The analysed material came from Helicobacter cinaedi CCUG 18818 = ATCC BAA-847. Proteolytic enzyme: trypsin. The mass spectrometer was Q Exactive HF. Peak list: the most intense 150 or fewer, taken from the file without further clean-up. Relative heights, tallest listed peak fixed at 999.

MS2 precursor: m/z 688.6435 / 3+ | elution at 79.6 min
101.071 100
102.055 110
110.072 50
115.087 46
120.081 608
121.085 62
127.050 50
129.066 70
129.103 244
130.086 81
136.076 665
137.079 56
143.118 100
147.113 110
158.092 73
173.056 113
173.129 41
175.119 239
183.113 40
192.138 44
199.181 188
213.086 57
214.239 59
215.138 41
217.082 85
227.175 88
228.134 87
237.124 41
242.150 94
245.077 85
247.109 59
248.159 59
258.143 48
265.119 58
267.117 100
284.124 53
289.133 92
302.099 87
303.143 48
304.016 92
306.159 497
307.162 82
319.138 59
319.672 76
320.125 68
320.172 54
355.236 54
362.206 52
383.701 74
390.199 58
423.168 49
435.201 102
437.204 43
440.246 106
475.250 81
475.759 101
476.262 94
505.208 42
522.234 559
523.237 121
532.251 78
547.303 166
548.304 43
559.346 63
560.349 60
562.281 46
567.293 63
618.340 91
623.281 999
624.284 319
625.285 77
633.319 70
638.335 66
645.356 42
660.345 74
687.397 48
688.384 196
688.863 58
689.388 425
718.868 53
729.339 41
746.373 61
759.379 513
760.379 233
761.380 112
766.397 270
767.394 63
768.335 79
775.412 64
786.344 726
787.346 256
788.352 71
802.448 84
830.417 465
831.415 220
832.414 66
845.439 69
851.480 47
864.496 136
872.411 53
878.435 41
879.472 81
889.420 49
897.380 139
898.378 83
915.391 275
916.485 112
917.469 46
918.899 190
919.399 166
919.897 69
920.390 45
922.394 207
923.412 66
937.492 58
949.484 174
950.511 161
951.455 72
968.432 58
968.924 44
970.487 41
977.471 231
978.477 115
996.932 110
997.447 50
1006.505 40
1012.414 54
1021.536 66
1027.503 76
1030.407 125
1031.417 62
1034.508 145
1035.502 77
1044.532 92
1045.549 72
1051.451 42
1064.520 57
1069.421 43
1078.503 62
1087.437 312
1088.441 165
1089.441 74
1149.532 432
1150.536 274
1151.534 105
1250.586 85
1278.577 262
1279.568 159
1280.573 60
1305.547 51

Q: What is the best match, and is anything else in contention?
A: AGVYRPDAFGDEYTSEMR [firm, 99%]

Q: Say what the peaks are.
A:
y1	175.119
y2	306.159
y3	435.201
y4	522.234
y5	623.281
y6	786.344
y7	915.391
y8	1030.407
y9	1087.437
y11	1305.547
y15^2	918.899
y16^2	968.432
b2	129.066
b3	228.134
b5	547.303
b7	759.379
b8	830.417
b10	1034.508
b11	1149.532
b12	1278.577
y1-NH3	158.092
y2-NH3	289.133
y4-NH3	505.208
y5-H2O^2	303.143
y6-H2O	768.335
y7-H2O	897.380
y8-H2O	1012.414
y9-H2O	1069.421
a2	101.071
a10	1006.505
a12	1250.586
int(GD)	173.056
int(PD)	213.086
int(SE)	217.082
int(YT-CO)	237.124
int(DE)	245.077
int(YT-H2O)	247.109
int(YT)	265.119
int(PDA)	284.124
int(GDE)	302.099
int(FGD)	320.125
int(YR)	320.172
int(GVYR)	476.262
int(YRPD)	532.251
imm E	102.055
imm F	120.081
imm Y	136.076
imm F iso1	121.085
imm Y iso1	137.079
y2 iso1	307.162
y4 iso1	523.237
b5 iso1	548.304
y5 iso1	624.284
y5 iso2	625.285
b7 iso1	760.379
b7 iso2	761.380
y6 iso1	787.346
y6 iso2	788.352
b8 iso1	831.415
b8 iso2	832.414
y7-H2O iso1	898.378
y15^2 iso1	919.399
y15^2 iso2	919.897
y8 iso1	1031.417
b10 iso1	1035.502
y9 iso1	1088.441
y9 iso2	1089.441
b11 iso1	1150.536
b11 iso2	1151.534

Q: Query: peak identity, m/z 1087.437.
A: The peak at m/z 1087.437 belongs to y9, i.e. the last 9 residues (GDEYTSEMR), charge 1+.

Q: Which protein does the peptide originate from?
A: Flagellar hook-associated protein (flgL, A0AAI8MMU1), residues 747 to 764 (other genes whose proteins hold it: 1).

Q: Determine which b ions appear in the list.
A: b2, b3, b5, b7, b8, b10, b11 and b12.

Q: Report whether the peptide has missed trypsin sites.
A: Count: 0.